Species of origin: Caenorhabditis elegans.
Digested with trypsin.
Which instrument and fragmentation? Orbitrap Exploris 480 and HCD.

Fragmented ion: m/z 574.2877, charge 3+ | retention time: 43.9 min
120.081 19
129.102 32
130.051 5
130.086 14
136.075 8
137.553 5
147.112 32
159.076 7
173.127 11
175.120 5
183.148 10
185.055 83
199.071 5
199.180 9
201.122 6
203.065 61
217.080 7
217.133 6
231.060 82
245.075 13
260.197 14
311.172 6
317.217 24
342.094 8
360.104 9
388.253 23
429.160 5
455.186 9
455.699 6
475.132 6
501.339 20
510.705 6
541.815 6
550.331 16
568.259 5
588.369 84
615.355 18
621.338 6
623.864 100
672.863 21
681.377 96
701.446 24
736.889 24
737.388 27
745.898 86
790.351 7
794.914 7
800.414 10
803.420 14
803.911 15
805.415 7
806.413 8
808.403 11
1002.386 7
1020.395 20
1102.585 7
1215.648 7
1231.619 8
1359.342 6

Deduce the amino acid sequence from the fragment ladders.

The uncharged mass of the precursor at m/z 574.2877 (3+) is 1719.841 Da.

y ions, from the C-terminus, starting at water plus a proton (19.018):
y1 147.112: +128.094 = K
y2 260.197: +113.085 = L/I
y3 317.217: +57.020 = G
y4 388.253: +71.036 = A
y5 501.339: +113.086 = L/I
y6 588.369: +87.030 = S
y7 701.446: +113.077 = L/I
MH+ exceeds the last y ion by 1019.40, corresponding to unidentified residues

The b ions, taken from the N-terminus, build up from a proton (1.007):
b2 231.060: +230.053 = maybe D + D
b3 360.104: +129.044 = E
b4 475.132: +115.028 = D
b(n) 1020.395: +545.263 = unidentified residues

Reading, N- to C-terminus: (230.053 Da)ED(545.263 Da)LSLAGLK (unresolved stretches are given as masses). L = Leu or Ile.

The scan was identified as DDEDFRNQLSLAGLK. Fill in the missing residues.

230.053 = DD (calculated 230.054)
545.263 = FRNQ (calculated 545.271)
Total: 1719.843 Da calculated, 1719.841 Da from the precursor.

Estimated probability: 99%
What each peak is: y11²⁺ at 623.864; y12²⁺ at 681.377; y13²⁺ at 745.898; y6 at 588.369; b2 at 231.060; a2 at 203.065; y1 at 147.112; y1-H2O at 129.102; y13-NH3²⁺ at 737.388; y7 at 701.446; y3 at 317.217; y13-H2O²⁺ at 736.889; y4 at 388.253; y12-NH3²⁺ at 672.863; y5 at 501.339; b8 at 1020.395; F immonium at 120.081; y11-NH3²⁺ at 615.355; y10²⁺ at 550.331; y14²⁺ at 803.420; y2 at 260.197; y1-NH3 at 130.086; internal DE at 245.075; internal LS-CO at 173.127; b3 at 360.104; b3-H2O at 342.094; b8-H2O at 1002.386; internal DE-CO at 217.080; internal LS at 201.122; b8²⁺ at 510.705; b4 at 475.132; y10-NH3²⁺ at 541.815